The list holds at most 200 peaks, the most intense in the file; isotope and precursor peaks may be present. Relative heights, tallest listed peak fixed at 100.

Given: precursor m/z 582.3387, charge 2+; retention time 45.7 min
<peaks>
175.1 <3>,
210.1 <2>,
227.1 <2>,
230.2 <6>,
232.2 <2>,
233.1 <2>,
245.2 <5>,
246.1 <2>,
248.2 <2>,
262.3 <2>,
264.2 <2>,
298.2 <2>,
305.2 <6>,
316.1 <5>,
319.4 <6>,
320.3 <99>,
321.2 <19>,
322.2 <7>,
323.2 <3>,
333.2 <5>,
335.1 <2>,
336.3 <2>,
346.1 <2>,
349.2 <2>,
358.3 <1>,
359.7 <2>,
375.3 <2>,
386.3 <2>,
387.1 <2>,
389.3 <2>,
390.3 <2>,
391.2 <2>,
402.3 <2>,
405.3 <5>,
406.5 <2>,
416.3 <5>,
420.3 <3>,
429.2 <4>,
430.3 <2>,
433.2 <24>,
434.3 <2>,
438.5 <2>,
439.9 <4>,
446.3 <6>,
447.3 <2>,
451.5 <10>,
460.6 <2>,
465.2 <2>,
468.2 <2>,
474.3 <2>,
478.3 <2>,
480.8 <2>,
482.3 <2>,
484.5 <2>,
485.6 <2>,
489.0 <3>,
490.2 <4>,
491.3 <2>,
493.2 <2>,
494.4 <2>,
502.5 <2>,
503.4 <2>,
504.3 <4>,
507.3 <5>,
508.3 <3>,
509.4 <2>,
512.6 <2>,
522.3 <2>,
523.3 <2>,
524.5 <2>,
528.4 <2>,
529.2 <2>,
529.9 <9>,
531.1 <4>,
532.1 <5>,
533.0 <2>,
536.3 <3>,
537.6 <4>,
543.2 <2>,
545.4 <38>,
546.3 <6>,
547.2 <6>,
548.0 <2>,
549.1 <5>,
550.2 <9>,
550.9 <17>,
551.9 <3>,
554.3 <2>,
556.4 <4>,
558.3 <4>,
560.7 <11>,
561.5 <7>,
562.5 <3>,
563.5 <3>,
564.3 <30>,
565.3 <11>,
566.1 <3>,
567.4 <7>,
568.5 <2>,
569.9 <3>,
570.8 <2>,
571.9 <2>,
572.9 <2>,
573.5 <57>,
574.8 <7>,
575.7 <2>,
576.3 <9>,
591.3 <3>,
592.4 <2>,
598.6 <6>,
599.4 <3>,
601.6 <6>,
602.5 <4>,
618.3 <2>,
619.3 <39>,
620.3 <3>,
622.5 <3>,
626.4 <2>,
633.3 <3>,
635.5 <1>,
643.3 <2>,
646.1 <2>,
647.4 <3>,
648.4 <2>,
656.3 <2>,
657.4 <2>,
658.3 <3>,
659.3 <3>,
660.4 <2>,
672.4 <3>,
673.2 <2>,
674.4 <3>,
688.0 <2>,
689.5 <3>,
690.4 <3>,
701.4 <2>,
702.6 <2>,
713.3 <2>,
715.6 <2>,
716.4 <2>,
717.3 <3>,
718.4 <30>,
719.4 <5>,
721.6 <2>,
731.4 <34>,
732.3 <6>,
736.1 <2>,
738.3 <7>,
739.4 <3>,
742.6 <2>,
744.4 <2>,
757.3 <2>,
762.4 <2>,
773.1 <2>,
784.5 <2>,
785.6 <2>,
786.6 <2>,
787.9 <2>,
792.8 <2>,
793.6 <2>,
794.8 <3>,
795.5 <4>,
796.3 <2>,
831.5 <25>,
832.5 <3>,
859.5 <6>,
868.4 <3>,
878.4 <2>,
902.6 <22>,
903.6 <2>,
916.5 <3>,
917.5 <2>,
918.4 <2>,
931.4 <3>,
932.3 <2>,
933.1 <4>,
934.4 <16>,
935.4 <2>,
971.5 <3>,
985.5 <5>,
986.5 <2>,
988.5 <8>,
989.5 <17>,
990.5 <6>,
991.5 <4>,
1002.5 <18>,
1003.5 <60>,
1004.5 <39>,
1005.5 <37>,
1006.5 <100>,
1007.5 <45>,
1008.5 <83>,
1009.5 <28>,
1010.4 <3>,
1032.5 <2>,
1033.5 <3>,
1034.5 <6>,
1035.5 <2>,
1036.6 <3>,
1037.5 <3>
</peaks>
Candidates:
* (tmtpro)-QGEVLASR [0.99]
Calculated monoisotopic mass: 1162.6631 Da
Mass error: -0.2 ppm
Explained intensity: 25%
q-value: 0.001
Source protein: Condensin-2 complex subunit H2 (NCAPH2, Q6IBW4)
Organism: Homo sapiens
Observed mass: 1162.663 Da
Order not fixed by the main ion series: none
Fragment matches:
y1: 175.1
y2-NH3: 245.2
y3: 333.2
a1: 405.3
b1: 433.2
b1 13C: 434.3
y4: 446.3
y4 13C: 447.3
b2: 490.2
y5: 545.4
y5 13C: 546.3
parent-H2O^2: 573.5
a3: 591.3
b3: 619.3
b3 13C: 620.3
y6: 674.4
b4: 718.4
b4 13C: 719.4
y7: 731.4
y7 13C: 732.3
b5: 831.5
b5 13C: 832.5
b6: 902.6
b6 13C: 903.6
b7-H2O: 971.5
b7: 989.5
b7 13C: 990.5

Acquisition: Species sampled: Homo sapiens. Experimental condition: strain: HEK293; material: streptavidin pulldown of cell lysate; extract: biotinylated proteins (BASU proximity labelling, streptavidin enrichment); mixed conditions: ZIKV sfRNA-BoxB or control RNA motif, Zika virus or mock infection. The proteins had been digested by trypsin. Mass spectrometer: Q Exactive HF. Fragmentation method: CID. Expect fragment mass errors of up to 0.5 m/z.